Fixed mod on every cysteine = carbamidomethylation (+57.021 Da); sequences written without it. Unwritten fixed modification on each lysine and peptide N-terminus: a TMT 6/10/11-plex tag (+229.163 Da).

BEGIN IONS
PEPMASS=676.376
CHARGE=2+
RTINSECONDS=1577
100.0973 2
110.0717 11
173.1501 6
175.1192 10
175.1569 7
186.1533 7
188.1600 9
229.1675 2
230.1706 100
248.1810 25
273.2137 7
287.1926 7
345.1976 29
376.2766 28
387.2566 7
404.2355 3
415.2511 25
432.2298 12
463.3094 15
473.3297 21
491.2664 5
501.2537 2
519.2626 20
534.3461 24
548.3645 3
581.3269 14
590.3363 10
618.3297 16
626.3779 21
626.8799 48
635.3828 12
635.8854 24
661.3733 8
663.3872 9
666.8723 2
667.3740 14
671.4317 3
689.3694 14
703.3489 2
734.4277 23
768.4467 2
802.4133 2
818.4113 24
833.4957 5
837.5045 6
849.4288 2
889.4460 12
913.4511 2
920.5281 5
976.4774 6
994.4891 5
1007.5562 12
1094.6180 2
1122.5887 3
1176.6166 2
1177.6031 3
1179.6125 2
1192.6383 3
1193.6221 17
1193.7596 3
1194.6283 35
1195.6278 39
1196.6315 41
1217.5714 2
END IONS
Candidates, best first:
#1 DSSVAEASK (confidence 99%)
Modified residues: only the fixed ones
Monoisotopic mass: 1350.7397 Da
Intensity explained: 47%
Bonds covered: 8 of 8
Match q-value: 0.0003
From protein: Paired amphipathic helix protein Sin3a (SIN3A, I3K4X6)
Residues: 491-499
Order not shown by the fragments: none
Ions assigned:
376.2766  y1 +K
463.3094  y2 +S
534.3461  y3 +A
663.3872  y4 +E
734.4277  y5 +A
833.4957  y6 +V
920.5281  y7 +S
1007.5562  y8 +S
345.1976  b1 +D
432.2298  b2 +S
519.2626  b3 +S
618.3297  b4 +V
689.3694  b5 +A
818.4113  b6 +E
889.4460  b7 +A
976.4774  b8 +S
501.2537  b3-H2O
404.2355  a2
491.2664  a3
590.3363  a4
661.3733  a5
667.3740  p-H2O^2+
230.1706  whole tag

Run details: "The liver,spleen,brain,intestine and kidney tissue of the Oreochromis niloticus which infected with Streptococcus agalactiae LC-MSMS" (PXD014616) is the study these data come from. Source organism: Oreochromis niloticus niloticus. Sample details: fraction: 5. The sample was digested using trypsin. Fragment spectra were generated by HCD and measured on Q Exactive.